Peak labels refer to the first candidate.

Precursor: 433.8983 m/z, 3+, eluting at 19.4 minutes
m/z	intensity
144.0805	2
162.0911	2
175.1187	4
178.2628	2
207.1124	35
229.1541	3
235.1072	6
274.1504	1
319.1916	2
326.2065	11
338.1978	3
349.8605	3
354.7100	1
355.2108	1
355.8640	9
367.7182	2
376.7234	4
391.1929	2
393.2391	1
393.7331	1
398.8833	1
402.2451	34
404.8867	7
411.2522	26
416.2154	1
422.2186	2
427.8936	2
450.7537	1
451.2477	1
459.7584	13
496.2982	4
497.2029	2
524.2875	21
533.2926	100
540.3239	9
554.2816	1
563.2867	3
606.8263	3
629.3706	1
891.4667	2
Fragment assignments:
m/z 175.1187: y1
m/z 207.1124: a2
m/z 235.1072: b2
m/z 274.1504: y4++
m/z 338.1978: y5++
m/z 355.8640: y8+++
m/z 391.1929: y3
m/z 393.2391: y6-H2O++
m/z 393.7331: y6-NH3++
m/z 402.2451: y6++
m/z 404.8867: y9+++
m/z 427.8936: prec-H2O+++
m/z 450.7537: y7-H2O++
m/z 451.2477: y7-NH3++
m/z 459.7584: y7++
m/z 497.2029: b4
m/z 524.2875: y8-H2O++
m/z 533.2926: y8++
m/z 554.2816: b9-H2O++
m/z 563.2867: b9++
m/z 606.8263: y9++
Proposed sequence: SFFDKKRSER (prob. 0.99)
Elemental formula: C57H90N18O17; Cleavages seen: 8 of 9; Source protein: DNA polymerase kappa (POLK, Q9UBT6); Organism: Homo sapiens; Measured neutral mass: 1298.673 Da

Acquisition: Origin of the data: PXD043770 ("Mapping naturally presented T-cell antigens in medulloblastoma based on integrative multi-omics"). This one is from Homo sapiens. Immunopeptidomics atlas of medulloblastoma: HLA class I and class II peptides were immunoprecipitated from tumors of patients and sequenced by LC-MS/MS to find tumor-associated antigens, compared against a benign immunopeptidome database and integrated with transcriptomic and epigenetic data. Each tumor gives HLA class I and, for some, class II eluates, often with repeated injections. Sample conditions: material: brain tumor tissue; clinical group: medulloblastoma; extract: HLA class I immunoprecipitation (W6/32). Protease: none. The instrument was Orbitrap Fusion Lumos, and the fragmentation method was CID.